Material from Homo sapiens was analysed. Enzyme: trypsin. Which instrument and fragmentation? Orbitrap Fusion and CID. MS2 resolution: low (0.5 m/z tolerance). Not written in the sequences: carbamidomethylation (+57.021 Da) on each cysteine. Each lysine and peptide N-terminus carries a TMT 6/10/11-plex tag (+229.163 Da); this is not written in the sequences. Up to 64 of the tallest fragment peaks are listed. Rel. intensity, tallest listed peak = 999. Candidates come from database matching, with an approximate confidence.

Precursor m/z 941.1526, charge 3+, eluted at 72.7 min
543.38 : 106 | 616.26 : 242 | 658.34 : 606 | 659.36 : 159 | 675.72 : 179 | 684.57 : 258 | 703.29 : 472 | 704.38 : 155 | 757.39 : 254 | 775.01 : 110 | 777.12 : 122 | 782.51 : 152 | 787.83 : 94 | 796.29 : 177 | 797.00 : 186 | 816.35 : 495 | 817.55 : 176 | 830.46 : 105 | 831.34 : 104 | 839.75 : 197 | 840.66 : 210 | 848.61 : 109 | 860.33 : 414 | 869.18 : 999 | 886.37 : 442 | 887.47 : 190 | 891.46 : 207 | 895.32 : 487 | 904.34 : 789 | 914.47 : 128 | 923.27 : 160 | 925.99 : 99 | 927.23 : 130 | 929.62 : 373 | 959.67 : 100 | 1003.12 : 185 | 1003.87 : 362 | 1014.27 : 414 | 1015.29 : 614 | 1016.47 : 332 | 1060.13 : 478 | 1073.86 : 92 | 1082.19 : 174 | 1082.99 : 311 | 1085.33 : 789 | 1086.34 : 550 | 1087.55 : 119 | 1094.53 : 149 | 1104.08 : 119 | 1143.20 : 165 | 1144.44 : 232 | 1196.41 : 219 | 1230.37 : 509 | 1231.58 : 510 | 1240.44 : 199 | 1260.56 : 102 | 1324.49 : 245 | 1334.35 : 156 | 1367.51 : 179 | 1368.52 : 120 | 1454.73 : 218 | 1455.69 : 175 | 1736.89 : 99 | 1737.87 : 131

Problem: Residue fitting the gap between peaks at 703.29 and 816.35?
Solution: The peaks are 113.06 apart, matching leucine or isoleucine (L/I) with residue mass 113.08.

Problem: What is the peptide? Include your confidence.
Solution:
1) LSLDVEQAPSGQHSQAQLSGQQQR - high

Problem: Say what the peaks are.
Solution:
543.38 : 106 b3 or b8^2+ | 616.26 : 242 y5 | 658.34 : 606 b4 | 659.36 : 159 b4 isotope | 675.72 : 179 unknown | 684.57 : 258 y12^2+ | 703.29 : 472 y6 | 704.38 : 155 y6 isotope | 757.39 : 254 b5 | 775.01 : 110 unknown | 777.12 : 122 y14^2+ | 782.51 : 152 unknown | 787.83 : 94 b13-NH3^2+ or b13-H2O^2+ | 796.29 : 177 b13^2+ | 797.00 : 186 unknown | 816.35 : 495 y7 | 817.55 : 176 y7 isotope | 830.46 : 105 unknown | 831.34 : 104 unknown | 839.75 : 197 b14^2+ | 840.66 : 210 unknown | 848.61 : 109 unknown | 860.33 : 414 unknown | 869.18 : 999 y16^2+ | 886.37 : 442 b6 | 887.47 : 190 b6 isotope | 891.46 : 207 unknown | 895.32 : 487 unknown | 904.34 : 789 y17^2+ or b15^2+ | 914.47 : 128 unknown | 923.27 : 160 unknown | 925.99 : 99 unknown | 927.23 : 130 unknown | 929.62 : 373 unknown | 959.67 : 100 unknown | 1003.12 : 185 unknown | 1003.87 : 362 b17^2+ | 1014.27 : 414 unknown | 1015.29 : 614 y9 | 1016.47 : 332 y9 isotope | 1060.13 : 478 b18^2+ | 1073.86 : 92 unknown | 1082.19 : 174 unknown | 1082.99 : 311 y20^2+ | 1085.33 : 789 unknown | 1086.34 : 550 unknown | 1087.55 : 119 unknown | 1094.53 : 149 b19-H2O^2+ | 1104.08 : 119 unknown | 1143.20 : 165 unknown | 1144.44 : 232 unknown | 1196.41 : 219 y22^2+ or b21^2+ | 1230.37 : 509 y11 | 1231.58 : 510 unknown | 1240.44 : 199 y23^2+ | 1260.56 : 102 b22^2+ | 1324.49 : 245 b23^2+ | 1334.35 : 156 unknown | 1367.51 : 179 y12 | 1368.52 : 120 y12 isotope | 1454.73 : 218 b12 | 1455.69 : 175 b12 isotope | 1736.89 : 99 y16 | 1737.87 : 131 y16 isotope

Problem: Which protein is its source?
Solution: DNA-directed RNA polymerase, mitochondrial (POLRMT, O00411), residues 202 to 225.

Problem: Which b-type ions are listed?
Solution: b4, b5, b6, b12, b13, b14, b17, b18, b22 and b23.

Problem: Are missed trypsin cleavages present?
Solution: None were missed.

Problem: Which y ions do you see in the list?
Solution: y5, y6, y7, y9, y11, y12, y14, y16, y20 and y23.